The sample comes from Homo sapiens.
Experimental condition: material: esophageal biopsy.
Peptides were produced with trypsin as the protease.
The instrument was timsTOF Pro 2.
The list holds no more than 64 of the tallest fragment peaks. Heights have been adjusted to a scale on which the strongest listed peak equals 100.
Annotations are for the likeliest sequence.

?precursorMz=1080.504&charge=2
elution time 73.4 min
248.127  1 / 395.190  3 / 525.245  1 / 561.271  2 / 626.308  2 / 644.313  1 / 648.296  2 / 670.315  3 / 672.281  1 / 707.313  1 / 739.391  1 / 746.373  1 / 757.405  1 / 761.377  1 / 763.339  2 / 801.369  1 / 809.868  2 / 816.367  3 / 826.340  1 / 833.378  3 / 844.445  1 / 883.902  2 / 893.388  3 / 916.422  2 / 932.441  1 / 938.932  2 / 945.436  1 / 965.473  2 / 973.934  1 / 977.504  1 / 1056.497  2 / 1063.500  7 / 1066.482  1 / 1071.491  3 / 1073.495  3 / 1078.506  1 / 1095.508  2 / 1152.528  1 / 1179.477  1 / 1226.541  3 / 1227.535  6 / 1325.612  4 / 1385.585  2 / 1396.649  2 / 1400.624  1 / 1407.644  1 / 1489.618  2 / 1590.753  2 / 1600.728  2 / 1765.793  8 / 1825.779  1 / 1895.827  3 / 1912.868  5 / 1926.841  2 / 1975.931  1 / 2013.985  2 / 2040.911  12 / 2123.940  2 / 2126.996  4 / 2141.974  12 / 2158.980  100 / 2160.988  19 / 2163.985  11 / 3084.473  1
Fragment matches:
| m/z | ion |
|---|---|
| 248.127 | y2 +QT |
| 395.190 | y3 +F |
| 670.315 | y5 +QF |
| 1385.585 | y11 |
| 809.868 | b15(2+) |
| 1765.793 | b16 +F |
| 1912.868 | b17 +F |
| 2040.911 | b18 +Q |
| 1179.477 | y9-H2O |
| 644.313 | b7-H2O |
| 757.405 | b8-H2O |
| 844.445 | b9-H2O |
| 1600.728 | b15-H2O |
| 1895.827 | b17-NH3 |
| 1071.491 | p-H2O(2+) |
Peptide: TLTTSGTLSTHM[+15.9949]DQQFFQT
Est. probability: 0.90
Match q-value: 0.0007
Protein: Integrin beta-4 (ITGB4, P16144)
Protein's organism: Homo sapiens
Measured neutral mass: 2158.993 Da
Order taken from the database: T1-L8, S9-Q14
Likely also present: ETFGVNNAVYGIDAM[+15.9949]NPSSR, charge 2, m/z 1079.50; its peaks: b6 648.296, y6 707.313, b8 833.378, b9 932.441, b10 1095.508, b11 1152.528, y11 1226.541, y12 1325.612, y13 1396.649